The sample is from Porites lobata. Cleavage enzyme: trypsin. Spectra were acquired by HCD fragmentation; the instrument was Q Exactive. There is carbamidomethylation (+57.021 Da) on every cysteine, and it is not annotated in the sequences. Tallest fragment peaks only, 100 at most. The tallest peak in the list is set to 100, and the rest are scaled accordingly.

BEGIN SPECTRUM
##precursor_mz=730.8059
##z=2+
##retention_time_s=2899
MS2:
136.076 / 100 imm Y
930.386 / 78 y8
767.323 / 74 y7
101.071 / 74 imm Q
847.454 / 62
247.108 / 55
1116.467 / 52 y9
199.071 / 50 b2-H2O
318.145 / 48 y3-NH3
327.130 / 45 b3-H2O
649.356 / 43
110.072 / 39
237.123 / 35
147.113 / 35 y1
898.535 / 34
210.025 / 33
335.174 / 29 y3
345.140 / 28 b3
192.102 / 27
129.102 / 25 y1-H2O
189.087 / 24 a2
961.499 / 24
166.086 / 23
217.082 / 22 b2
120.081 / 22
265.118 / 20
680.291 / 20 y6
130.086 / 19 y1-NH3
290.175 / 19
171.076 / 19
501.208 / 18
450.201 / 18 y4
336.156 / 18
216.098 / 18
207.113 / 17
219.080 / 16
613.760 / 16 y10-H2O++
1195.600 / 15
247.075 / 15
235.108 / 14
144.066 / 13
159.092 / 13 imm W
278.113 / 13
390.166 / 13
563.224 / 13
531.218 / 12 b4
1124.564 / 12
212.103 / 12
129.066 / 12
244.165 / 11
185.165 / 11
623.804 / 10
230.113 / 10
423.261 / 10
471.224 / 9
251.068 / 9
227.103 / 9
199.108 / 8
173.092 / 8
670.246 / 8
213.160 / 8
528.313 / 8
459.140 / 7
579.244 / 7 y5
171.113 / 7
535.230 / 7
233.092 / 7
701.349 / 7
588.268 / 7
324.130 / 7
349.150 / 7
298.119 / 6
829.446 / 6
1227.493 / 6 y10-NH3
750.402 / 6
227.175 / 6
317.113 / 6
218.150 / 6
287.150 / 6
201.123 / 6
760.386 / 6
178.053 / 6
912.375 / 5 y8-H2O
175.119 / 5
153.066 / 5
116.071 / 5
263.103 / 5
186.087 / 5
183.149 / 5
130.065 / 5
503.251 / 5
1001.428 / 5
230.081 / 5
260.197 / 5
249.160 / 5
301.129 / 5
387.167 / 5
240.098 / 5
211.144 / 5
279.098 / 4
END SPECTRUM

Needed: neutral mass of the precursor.
It comes to 1459.597 Da, via (m/z − 1.00728) × 2.

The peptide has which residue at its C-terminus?
K = lysine.

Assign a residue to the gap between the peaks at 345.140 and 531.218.
Measured gap 186.078 versus residue mass 186.079: a match to tryptophan (W).

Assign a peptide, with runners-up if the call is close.
DTQWYSTEDGMK (99%)
Likely also present: YTAYNPTPEYIK (2+), giving y2 260.197, b2 265.118, b3 336.156, y3 423.261, y5 649.356, y6 750.402, y7 847.454, y8 961.499, y9 1124.564, y10 1195.600